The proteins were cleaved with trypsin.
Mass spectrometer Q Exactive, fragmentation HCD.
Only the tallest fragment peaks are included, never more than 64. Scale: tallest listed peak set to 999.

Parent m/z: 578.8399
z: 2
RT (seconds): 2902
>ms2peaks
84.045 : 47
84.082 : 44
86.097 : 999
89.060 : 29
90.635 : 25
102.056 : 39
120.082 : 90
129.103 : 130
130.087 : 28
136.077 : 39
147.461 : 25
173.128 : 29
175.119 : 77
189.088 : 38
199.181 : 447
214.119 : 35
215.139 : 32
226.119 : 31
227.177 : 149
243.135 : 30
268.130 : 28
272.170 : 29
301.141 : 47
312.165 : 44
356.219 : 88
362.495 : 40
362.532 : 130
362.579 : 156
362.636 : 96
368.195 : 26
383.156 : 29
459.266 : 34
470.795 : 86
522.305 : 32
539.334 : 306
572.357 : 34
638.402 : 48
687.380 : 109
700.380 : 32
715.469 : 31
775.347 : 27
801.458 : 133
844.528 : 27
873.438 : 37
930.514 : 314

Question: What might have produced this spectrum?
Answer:
#1 LIEYVPIGPR | probable

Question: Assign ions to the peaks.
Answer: immonium E-H2O = 84.045, immonium L/I = 86.097, immonium E = 102.056, immonium Y = 136.077, y(1) = 175.119, a(2) = 199.181, internal IE-CO = 215.139, b(2) = 227.177, internal IE = 243.135, y(2) = 272.170, y(3)-NH3 = 312.165, b(3) = 356.219, y(9) 2+ = 522.305, y(5) = 539.334, y(6) = 638.402, y(7) = 801.458, y(8) = 930.514